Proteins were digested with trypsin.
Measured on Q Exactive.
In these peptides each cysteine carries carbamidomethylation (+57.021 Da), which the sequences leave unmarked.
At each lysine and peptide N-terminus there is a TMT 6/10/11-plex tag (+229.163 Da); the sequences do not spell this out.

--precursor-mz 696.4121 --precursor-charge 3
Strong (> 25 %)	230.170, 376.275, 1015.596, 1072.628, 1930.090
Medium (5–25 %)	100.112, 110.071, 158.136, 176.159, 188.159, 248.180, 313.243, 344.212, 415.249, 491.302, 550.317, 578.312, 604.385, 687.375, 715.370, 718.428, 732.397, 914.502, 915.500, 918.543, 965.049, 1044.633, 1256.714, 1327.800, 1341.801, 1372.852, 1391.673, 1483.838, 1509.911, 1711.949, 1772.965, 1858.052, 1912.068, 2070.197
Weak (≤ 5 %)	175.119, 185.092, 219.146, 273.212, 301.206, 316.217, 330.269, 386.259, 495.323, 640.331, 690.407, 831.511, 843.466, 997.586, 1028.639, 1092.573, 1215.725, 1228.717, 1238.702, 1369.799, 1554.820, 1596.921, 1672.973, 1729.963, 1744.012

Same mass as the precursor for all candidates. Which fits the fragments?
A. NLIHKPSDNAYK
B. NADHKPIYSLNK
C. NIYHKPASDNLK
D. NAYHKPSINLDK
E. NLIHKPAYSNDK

Candidate D.

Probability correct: 0.99
Peak labels: 110.07 immonium H, 185.09 internal PS, 230.17 whole tag, 316.22 a1, 344.21 b1, 376.28 y1, 415.25 b2, 491.30 y2, 495.32 internal HK, 550.32 a3, 578.31 b3, 604.39 y3, 640.33 internal PSINLD, 687.38 a4, 690.41 precursor-H2O 3+, 715.37 b4, 718.43 y4, 831.51 y5, 918.54 y6, 997.59 y7-H2O, 1015.60 y7, 1044.63 a5, 1072.63 b5, 1228.72 a7, 1238.70 b7-H2O, 1256.71 b7, 1341.80 a8, 1369.80 b8, 1372.85 y8, 1483.84 b9, 1509.91 y9, 1596.92 b10, 1672.97 y10, 1711.95 b11, 1744.01 y11